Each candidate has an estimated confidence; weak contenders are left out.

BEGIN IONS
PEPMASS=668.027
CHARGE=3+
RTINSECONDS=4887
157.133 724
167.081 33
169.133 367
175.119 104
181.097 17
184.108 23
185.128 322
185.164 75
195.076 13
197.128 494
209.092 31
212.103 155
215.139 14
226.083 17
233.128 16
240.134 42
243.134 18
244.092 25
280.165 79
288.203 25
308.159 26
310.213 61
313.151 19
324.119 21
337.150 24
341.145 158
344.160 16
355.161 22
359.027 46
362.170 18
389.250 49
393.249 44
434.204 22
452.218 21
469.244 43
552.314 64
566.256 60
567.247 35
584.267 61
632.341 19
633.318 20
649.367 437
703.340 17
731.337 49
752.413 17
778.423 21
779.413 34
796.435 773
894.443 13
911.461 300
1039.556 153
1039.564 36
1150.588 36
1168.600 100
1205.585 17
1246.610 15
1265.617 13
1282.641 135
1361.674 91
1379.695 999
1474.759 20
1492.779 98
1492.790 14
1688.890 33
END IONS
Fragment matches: 175.119 = y1 +R; 288.203 = y2 +I; 389.250 = y3 +T; 552.314 = y4 +Y; 649.367 = y5 +P; 796.435 = y6 +F; 911.461 = y7 +D; 1039.556 = y8 +K; 1168.600 = y9 +E; 1282.641 = y10 +N; 1379.695 = y11 +P; 1492.779 = y12 +I; 1688.890 = y14 +PV; 185.128 = b2 +AL; 632.341 = y5-NH3; 778.423 = y6-H2O; 779.413 = y6-NH3; 894.443 = y7-NH3; 1150.588 = y9-H2O; 1265.617 = y10-NH3; 1361.674 = y11-H2O; 1474.759 = y12-H2O; 157.133 = a2; 169.133 = int. PV-CO; 184.108 = int. PN-CO; 197.128 = int. PV; 212.103 = int. PN; 215.139 = int. TI; 226.083 = int. NE-H2O; 243.134 = int. LE; 244.092 = int. NE; 310.213 = int. PVI; 341.145 = int. PNE; 344.160 = int. PYT-H2O; 362.170 = int. PYT; 584.267 = int. PNEKD; 731.337 = int. PNEKDF
What it could be:
  ALEPVIPNEKDFPYTIR (high, 99%)
Calculated monoisotopic mass: 2001.0571 Da
Share of listed intensity explained: 88%
Bonds covered: 14 of 16
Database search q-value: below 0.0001
Source protein: Polyribonucleotide nucleotidyltransferase (pnp, A0A0B6AVR9)
Position in protein: 411-427
Order taken from the database: A1-L2, P4-V5

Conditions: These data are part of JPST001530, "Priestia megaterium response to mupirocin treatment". organism=Priestia megaterium NBRC 15308 = ATCC 14581. Sample conditions: strain: NBRC 15308 (ATCC 14581). Digestion enzyme: trypsin. Spectra from Q Exactive.